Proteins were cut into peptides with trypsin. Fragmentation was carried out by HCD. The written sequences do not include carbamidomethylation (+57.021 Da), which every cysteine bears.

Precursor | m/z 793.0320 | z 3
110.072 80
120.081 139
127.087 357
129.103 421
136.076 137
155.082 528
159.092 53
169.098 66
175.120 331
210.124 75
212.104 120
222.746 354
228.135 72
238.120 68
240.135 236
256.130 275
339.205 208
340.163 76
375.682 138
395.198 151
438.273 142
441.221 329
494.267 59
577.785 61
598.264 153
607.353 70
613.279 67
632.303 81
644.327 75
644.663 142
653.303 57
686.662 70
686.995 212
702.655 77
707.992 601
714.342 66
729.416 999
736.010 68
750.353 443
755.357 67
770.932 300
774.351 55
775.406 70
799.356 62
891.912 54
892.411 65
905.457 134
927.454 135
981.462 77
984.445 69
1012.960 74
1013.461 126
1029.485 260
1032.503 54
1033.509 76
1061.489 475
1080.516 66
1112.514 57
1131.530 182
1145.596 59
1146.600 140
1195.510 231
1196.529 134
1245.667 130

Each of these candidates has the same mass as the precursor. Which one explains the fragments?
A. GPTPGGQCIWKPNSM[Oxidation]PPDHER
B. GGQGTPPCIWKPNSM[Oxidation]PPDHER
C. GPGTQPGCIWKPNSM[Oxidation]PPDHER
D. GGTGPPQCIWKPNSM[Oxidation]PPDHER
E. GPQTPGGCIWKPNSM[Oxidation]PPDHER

A (GPTPGGQCIWKPNSM[Oxidation]PPDHER).

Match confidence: 0.99
Peak labels: y1 175.120 | y3 441.221 | y5 653.303 | y6 750.353 | y6²⁺ 375.682 | y10 1195.510 | y10²⁺ 598.264 | y12²⁺ 755.357 | y14²⁺ 891.912 | y16²⁺ 984.445 | y17²⁺ 1012.960 | y18²⁺ 1061.489 | y18³⁺ 707.992 | b2 155.082 | b3 256.130 | y18-CH4SO²⁺ 1029.485 | b3-H2O 238.120 | a2 127.087 | a3 228.135 | int. PGG 212.104 | int. PGGQ 340.163 | int. PGGQCI 613.279 | imm H 110.072 | imm W 159.092 | y14²⁺+i 892.411 | y17²⁺+i 1013.461